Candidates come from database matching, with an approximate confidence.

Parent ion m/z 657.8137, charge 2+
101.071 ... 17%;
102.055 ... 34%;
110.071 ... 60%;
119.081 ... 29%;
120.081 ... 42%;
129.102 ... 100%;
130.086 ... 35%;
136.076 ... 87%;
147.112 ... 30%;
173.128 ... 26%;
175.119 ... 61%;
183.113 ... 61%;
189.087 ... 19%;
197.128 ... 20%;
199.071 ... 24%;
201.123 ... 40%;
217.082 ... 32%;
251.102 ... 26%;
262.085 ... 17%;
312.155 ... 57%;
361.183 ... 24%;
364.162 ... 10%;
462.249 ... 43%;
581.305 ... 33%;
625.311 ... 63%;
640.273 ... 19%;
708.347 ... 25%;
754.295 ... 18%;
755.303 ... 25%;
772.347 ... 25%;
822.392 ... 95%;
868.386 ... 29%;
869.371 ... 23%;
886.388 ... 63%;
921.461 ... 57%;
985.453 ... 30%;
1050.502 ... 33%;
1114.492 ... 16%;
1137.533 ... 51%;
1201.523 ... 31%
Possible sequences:
1. ISEVNM(+15.99)YGMVR (confidence 99%)
Chemical formula: C55H91N15O18S2; Precursor error: +1.6 ppm; Explained intensity: 66%; Measured neutral mass: 1313.613 Da
Interpreted peaks: 102.055 [immonium E], 136.076 [immonium Y], 173.128 [a2+], 175.119 [y1+], 183.113 [b2-H2O+], 189.087 [internal-SE-CO], 199.071 [internal-SE-H2O], 201.123 [b2+], 217.082 [internal-SE], 262.085 [internal-NM(+15.99)], 312.155 [b3-H2O+], 462.249 [y4+], 625.311 [y5+], 708.347 [y6-CH4SO+], 772.347 [y6+], 822.392 [y7-CH4SO+], 869.371 [y7-NH3+], 886.388 [y7+], 921.461 [y8-CH4SO+], 985.453 [y8+], 1050.502 [y9-CH4SO+], 1114.492 [y9+], 1137.533 [y10-CH4SO+], 1201.523 [y10+]

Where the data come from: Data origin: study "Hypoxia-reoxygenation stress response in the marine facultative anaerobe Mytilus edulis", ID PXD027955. The origin of the sample is Mytilus edulis. Proteolysis was carried out with trypsin. MS used: Q Exactive.